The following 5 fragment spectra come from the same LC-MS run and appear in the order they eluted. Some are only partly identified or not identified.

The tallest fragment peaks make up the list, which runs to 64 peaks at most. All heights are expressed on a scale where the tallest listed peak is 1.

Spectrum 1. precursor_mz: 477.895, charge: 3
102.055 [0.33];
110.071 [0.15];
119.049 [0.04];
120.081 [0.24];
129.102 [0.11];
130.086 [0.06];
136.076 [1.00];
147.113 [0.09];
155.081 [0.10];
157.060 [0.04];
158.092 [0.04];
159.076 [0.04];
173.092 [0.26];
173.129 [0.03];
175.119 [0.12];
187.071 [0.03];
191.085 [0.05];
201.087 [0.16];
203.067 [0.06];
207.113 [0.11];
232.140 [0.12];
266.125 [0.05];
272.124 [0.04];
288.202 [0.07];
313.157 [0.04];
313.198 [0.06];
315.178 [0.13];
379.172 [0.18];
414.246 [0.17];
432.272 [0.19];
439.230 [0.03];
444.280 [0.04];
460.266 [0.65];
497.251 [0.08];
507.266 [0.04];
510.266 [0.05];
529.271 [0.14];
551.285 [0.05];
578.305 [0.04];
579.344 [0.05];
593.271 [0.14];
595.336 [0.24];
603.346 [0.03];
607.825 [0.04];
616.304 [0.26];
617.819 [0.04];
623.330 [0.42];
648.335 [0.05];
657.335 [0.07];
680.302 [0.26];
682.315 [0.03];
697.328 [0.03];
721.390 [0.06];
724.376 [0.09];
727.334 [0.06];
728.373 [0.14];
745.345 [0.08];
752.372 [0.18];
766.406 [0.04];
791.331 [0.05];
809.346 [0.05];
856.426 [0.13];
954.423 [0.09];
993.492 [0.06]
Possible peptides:
1. RVGFYESDVM(ox)GR	very high, 99%
Bond coverage: 9 of 11 | Neutral mass: 1430.663 Da | Residues the ladder does not order: R1-G3
Fragment ions:
102.055 [0.33] "imm E";
110.071 [0.15] "n/a";
119.049 [0.04] "n/a";
120.081 [0.24] "b2-NH3++";
129.102 [0.11] "n/a";
130.086 [0.06] "n/a";
136.076 [1.00] "imm Y";
147.113 [0.09] "n/a";
155.081 [0.10] "n/a";
157.060 [0.04] "n/a";
158.092 [0.04] "y1-NH3";
159.076 [0.04] "n/a";
173.092 [0.26] "n/a";
173.129 [0.03] "n/a";
175.119 [0.12] "y1";
187.071 [0.03] "n/a";
191.085 [0.05] "n/a";
201.087 [0.16] "n/a";
203.067 [0.06] "int SD";
207.113 [0.11] "n/a";
232.140 [0.12] "y2";
266.125 [0.05] "n/a";
272.124 [0.04] "n/a";
288.202 [0.07] "n/a";
313.157 [0.04] "n/a";
313.198 [0.06] "b3";
315.178 [0.13] "y3-CH4SO";
379.172 [0.18] "y3";
414.246 [0.17] "y4-CH4SO";
432.272 [0.19] "a4";
439.230 [0.03] "n/a";
444.280 [0.04] "n/a";
460.266 [0.65] "b4";
497.251 [0.08] "n/a";
507.266 [0.04] "n/a";
510.266 [0.05] "n/a";
529.271 [0.14] "y5-CH4SO";
551.285 [0.05] "n/a";
578.305 [0.04] "n/a";
579.344 [0.05] "n/a";
593.271 [0.14] "y5";
595.336 [0.24] "a5";
603.346 [0.03] "n/a";
607.825 [0.04] "n/a";
616.304 [0.26] "y6-CH4SO";
617.819 [0.04] "n/a";
623.330 [0.42] "b5";
648.335 [0.05] "n/a";
657.335 [0.07] "n/a";
680.302 [0.26] "y6";
682.315 [0.03] "n/a";
697.328 [0.03] "n/a";
721.390 [0.06] "n/a";
724.376 [0.09] "a6";
727.334 [0.06] "n/a";
728.373 [0.14] "n/a";
745.345 [0.08] "y7-CH4SO";
752.372 [0.18] "b6";
766.406 [0.04] "n/a";
791.331 [0.05] "y7-H2O";
809.346 [0.05] "y7";
856.426 [0.13] "n/a";
954.423 [0.09] "b8";
993.492 [0.06] "n/a"

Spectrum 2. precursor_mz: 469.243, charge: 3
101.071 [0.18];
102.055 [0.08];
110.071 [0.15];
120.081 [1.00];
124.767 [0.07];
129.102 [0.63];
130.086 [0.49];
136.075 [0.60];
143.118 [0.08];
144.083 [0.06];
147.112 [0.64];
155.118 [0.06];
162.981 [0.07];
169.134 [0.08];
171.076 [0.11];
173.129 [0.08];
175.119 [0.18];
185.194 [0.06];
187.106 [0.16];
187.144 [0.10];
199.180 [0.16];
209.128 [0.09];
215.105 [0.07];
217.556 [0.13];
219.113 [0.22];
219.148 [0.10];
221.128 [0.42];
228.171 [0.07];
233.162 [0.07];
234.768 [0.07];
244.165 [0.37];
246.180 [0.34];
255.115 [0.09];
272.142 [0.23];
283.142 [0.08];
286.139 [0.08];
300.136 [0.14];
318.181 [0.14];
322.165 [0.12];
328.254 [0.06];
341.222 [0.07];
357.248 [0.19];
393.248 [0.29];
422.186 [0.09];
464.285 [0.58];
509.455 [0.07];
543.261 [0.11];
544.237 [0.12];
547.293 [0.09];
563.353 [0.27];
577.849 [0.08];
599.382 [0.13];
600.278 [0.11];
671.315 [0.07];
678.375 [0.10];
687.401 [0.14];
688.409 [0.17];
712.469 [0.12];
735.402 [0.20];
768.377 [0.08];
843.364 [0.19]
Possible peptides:
1. (+26)-C(cam)LKDGAGDVAFVK	high, 85%
Bond coverage: 10 of 12 | Neutral mass: 1404.707 Da | Residues the ladder does not order: C1-L2, K3-D4
Fragment ions:
101.071 [0.18] "n/a";
102.055 [0.08] "n/a";
110.071 [0.15] "n/a";
120.081 [1.00] "imm F";
124.767 [0.07] "n/a";
129.102 [0.63] "y1-H2O";
130.086 [0.49] "y1-NH3";
136.075 [0.60] "n/a";
143.118 [0.08] "n/a";
144.083 [0.06] "n/a";
147.112 [0.64] "y1";
155.118 [0.06] "n/a";
162.981 [0.07] "n/a";
169.134 [0.08] "n/a";
171.076 [0.11] "n/a";
173.129 [0.08] "n/a";
175.119 [0.18] "n/a";
185.194 [0.06] "n/a";
187.106 [0.16] "n/a";
187.144 [0.10] "n/a";
199.180 [0.16] "n/a";
209.128 [0.09] "n/a";
215.105 [0.07] "n/a";
217.556 [0.13] "n/a";
219.113 [0.22] "int AF";
219.148 [0.10] "n/a";
221.128 [0.42] "n/a";
228.171 [0.07] "y2-H2O";
233.162 [0.07] "n/a";
234.768 [0.07] "n/a";
244.165 [0.37] "n/a";
246.180 [0.34] "y2";
255.115 [0.09] "n/a";
272.142 [0.23] "a2";
283.142 [0.08] "n/a";
286.139 [0.08] "int DVA";
300.136 [0.14] "b2";
318.181 [0.14] "int VAF";
322.165 [0.12] "n/a";
328.254 [0.06] "n/a";
341.222 [0.07] "n/a";
357.248 [0.19] "n/a";
393.248 [0.29] "y3";
422.186 [0.09] "b8++";
464.285 [0.58] "y4";
509.455 [0.07] "n/a";
543.261 [0.11] "b4";
544.237 [0.12] "n/a";
547.293 [0.09] "n/a";
563.353 [0.27] "y5";
577.849 [0.08] "n/a";
599.382 [0.13] "n/a";
600.278 [0.11] "b5";
671.315 [0.07] "b6";
678.375 [0.10] "y6";
687.401 [0.14] "n/a";
688.409 [0.17] "n/a";
712.469 [0.12] "n/a";
735.402 [0.20] "y7";
768.377 [0.08] "n/a";
843.364 [0.19] "b8"

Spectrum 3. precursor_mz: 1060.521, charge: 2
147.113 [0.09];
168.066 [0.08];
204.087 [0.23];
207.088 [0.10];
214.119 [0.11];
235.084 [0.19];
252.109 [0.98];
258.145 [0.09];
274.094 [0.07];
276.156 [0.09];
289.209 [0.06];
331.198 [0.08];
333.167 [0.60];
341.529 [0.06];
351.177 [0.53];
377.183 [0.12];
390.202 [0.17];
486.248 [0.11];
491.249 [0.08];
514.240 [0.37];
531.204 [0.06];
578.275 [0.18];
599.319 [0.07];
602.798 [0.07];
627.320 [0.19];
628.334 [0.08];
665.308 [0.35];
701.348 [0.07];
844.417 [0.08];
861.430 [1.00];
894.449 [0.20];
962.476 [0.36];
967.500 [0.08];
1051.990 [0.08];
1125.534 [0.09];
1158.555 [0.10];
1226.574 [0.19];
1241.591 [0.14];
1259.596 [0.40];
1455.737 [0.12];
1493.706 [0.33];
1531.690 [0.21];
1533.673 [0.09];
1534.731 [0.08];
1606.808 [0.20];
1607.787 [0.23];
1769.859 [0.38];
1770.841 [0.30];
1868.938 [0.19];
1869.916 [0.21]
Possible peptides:
1. HNVYIN(-nh3)GITYTPVSSTNEK	moderate, 70%
Neutral mass: 2119.027 Da
Fragment ions:
147.113 [0.09] "y1";
168.066 [0.08] "n/a";
204.087 [0.23] "n/a";
207.088 [0.10] "n/a";
214.119 [0.11] "int NV";
235.084 [0.19] "b2-NH3";
252.109 [0.98] "b2";
258.145 [0.09] "y2-H2O";
274.094 [0.07] "n/a";
276.156 [0.09] "y2";
289.209 [0.06] "n/a";
331.198 [0.08] "n/a";
333.167 [0.60] "b3-H2O";
341.529 [0.06] "n/a";
351.177 [0.53] "b3";
377.183 [0.12] "int NVY";
390.202 [0.17] "y3";
486.248 [0.11] "a4";
491.249 [0.08] "y4";
514.240 [0.37] "b4";
531.204 [0.06] "n/a";
578.275 [0.18] "y5";
599.319 [0.07] "n/a";
602.798 [0.07] "n/a";
627.320 [0.19] "b5";
628.334 [0.08] "n/a";
665.308 [0.35] "y6";
701.348 [0.07] "n/a";
844.417 [0.08] "y8-NH3";
861.430 [1.00] "y8";
894.449 [0.20] "b8";
962.476 [0.36] "y9";
967.500 [0.08] "n/a";
1051.990 [0.08] "parent-NH3++";
1125.534 [0.09] "y10";
1158.555 [0.10] "b10";
1226.574 [0.19] "y11";
1241.591 [0.14] "b11-H2O";
1259.596 [0.40] "b11";
1455.737 [0.12] "b13";
1493.706 [0.33] "y14";
1531.690 [0.21] "n/a";
1533.673 [0.09] "n/a";
1534.731 [0.08] "n/a";
1606.808 [0.20] "y15";
1607.787 [0.23] "n/a";
1769.859 [0.38] "y16";
1770.841 [0.30] "n/a";
1868.938 [0.19] "y17";
1869.916 [0.21] "n/a"

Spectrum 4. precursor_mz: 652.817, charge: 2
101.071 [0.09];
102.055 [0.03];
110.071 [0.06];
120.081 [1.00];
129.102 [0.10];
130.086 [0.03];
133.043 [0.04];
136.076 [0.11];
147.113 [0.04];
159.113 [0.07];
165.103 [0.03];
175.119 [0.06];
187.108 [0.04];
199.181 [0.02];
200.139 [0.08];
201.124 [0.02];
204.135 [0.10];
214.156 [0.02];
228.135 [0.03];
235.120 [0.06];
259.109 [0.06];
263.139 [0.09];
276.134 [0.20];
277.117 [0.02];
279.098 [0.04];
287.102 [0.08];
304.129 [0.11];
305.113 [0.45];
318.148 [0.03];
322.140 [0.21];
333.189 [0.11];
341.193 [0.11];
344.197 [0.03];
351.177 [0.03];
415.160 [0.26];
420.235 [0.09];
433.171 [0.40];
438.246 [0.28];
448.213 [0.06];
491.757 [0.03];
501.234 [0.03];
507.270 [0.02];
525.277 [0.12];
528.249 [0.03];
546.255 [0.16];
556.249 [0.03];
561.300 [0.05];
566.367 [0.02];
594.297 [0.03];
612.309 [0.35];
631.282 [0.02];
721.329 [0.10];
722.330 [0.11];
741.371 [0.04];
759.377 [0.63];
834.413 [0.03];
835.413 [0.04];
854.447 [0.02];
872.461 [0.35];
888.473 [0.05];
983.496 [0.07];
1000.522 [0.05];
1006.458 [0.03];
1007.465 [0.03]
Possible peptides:
1. (fo)-EFQLFSSPHGK	high, 90%
Bond coverage: 9 of 10 | Neutral mass: 1303.619 Da | Residues the ladder does not order: E1-F2
Fragment ions:
101.071 [0.09] "imm Q";
102.055 [0.03] "imm E";
110.071 [0.06] "imm H";
120.081 [1.00] "imm F";
129.102 [0.10] "y1-H2O";
130.086 [0.03] "y1-NH3";
133.043 [0.04] "n/a";
136.076 [0.11] "n/a";
147.113 [0.04] "y1";
159.113 [0.07] "n/a";
165.103 [0.03] "n/a";
175.119 [0.06] "n/a";
187.108 [0.04] "y2-NH3";
199.181 [0.02] "n/a";
200.139 [0.08] "n/a";
201.124 [0.02] "n/a";
204.135 [0.10] "y2";
214.156 [0.02] "n/a";
228.135 [0.03] "n/a";
235.120 [0.06] "int PH";
259.109 [0.06] "n/a";
263.139 [0.09] "y5++";
276.134 [0.20] "int FQ";
277.117 [0.02] "a2";
279.098 [0.04] "n/a";
287.102 [0.08] "b2-H2O";
304.129 [0.11] "int FSS-H2O";
305.113 [0.45] "b2";
318.148 [0.03] "n/a";
322.140 [0.21] "int FSS";
333.189 [0.11] "n/a";
341.193 [0.11] "y3";
344.197 [0.03] "n/a";
351.177 [0.03] "n/a";
415.160 [0.26] "b3-H2O";
420.235 [0.09] "y4-H2O";
433.171 [0.40] "b3";
438.246 [0.28] "y4";
448.213 [0.06] "n/a";
491.757 [0.03] "y9-H2O++";
501.234 [0.03] "n/a";
507.270 [0.02] "y5-H2O";
525.277 [0.12] "y5";
528.249 [0.03] "b4-H2O";
546.255 [0.16] "b4";
556.249 [0.03] "n/a";
561.300 [0.05] "n/a";
566.367 [0.02] "n/a";
594.297 [0.03] "y6-H2O";
612.309 [0.35] "y6";
631.282 [0.02] "n/a";
721.329 [0.10] "n/a";
722.330 [0.11] "n/a";
741.371 [0.04] "y7-H2O";
759.377 [0.63] "y7";
834.413 [0.03] "n/a";
835.413 [0.04] "n/a";
854.447 [0.02] "y8-H2O";
872.461 [0.35] "y8";
888.473 [0.05] "n/a";
983.496 [0.07] "y9-NH3";
1000.522 [0.05] "y9";
1006.458 [0.03] "n/a";
1007.465 [0.03] "n/a"

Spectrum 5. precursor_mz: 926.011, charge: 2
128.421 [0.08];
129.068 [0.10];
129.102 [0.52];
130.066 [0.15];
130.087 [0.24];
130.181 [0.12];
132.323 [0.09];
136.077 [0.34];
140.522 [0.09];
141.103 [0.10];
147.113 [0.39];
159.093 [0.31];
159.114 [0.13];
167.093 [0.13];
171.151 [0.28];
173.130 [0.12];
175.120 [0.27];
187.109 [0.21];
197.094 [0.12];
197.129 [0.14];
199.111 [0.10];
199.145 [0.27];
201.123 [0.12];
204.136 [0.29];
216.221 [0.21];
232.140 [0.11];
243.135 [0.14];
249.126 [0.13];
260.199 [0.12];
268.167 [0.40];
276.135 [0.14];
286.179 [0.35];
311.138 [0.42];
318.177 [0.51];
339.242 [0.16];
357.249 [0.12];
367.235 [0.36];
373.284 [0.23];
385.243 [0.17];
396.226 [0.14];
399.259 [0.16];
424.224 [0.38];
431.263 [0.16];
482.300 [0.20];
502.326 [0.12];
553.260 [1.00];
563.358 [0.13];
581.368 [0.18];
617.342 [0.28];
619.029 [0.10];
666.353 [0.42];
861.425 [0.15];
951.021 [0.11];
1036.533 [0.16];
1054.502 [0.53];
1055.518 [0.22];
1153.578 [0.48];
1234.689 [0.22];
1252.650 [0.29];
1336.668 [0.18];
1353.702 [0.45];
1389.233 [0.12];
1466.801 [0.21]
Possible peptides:
1. VVSVLTVVH(cam)QDWLNGK	low, 60%
2. VVSVLTVVHQD(cam)WLNGK	very low, 10%
Neutral mass: 1850.007 Da
Fragment ions, taking the likeliest candidate:
128.421 [0.08] "n/a";
129.068 [0.10] "n/a";
129.102 [0.52] "y1-H2O";
130.066 [0.15] "n/a";
130.087 [0.24] "y1-NH3";
130.181 [0.12] "n/a";
132.323 [0.09] "n/a";
136.077 [0.34] "n/a";
140.522 [0.09] "n/a";
141.103 [0.10] "n/a";
147.113 [0.39] "y1";
159.093 [0.31] "imm W";
159.114 [0.13] "n/a";
167.093 [0.13] "n/a";
171.151 [0.28] "a2";
173.130 [0.12] "int TV-CO";
175.120 [0.27] "n/a";
187.109 [0.21] "y2-NH3";
197.094 [0.12] "n/a";
197.129 [0.14] "n/a";
199.111 [0.10] "n/a";
199.145 [0.27] "b2";
201.123 [0.12] "int TV";
204.136 [0.29] "y2";
216.221 [0.21] "n/a";
232.140 [0.11] "n/a";
243.135 [0.14] "n/a";
249.126 [0.13] "n/a";
260.199 [0.12] "n/a";
268.167 [0.40] "b3-H2O";
276.135 [0.14] "n/a";
286.179 [0.35] "b3";
311.138 [0.42] "n/a";
318.177 [0.51] "y3";
339.242 [0.16] "n/a";
357.249 [0.12] "a4";
367.235 [0.36] "b4-H2O";
373.284 [0.23] "n/a";
385.243 [0.17] "b4";
396.226 [0.14] "n/a";
399.259 [0.16] "int VSVL";
424.224 [0.38] "n/a";
431.263 [0.16] "y4";
482.300 [0.20] "n/a";
502.326 [0.12] "n/a";
553.260 [1.00] "n/a";
563.358 [0.13] "n/a";
581.368 [0.18] "b6-H2O";
617.342 [0.28] "y5";
619.029 [0.10] "n/a";
666.353 [0.42] "n/a";
861.425 [0.15] "n/a";
951.021 [0.11] "n/a";
1036.533 [0.16] "n/a";
1054.502 [0.53] "y8";
1055.518 [0.22] "n/a";
1153.578 [0.48] "y9";
1234.689 [0.22] "b11";
1252.650 [0.29] "y10";
1336.668 [0.18] "y11-NH3";
1353.702 [0.45] "y11";
1389.233 [0.12] "n/a";
1466.801 [0.21] "y12"

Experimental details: organism=Homo sapiens. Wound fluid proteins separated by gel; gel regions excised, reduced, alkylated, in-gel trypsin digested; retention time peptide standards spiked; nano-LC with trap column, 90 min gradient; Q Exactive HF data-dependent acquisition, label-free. Sample conditions: material: wound fluid; clinical group: fingertip amputation wound; treatment: silicone finger cap. Cleaved with trypsin. The experiment used Q Exactive HF as its mass spectrometer.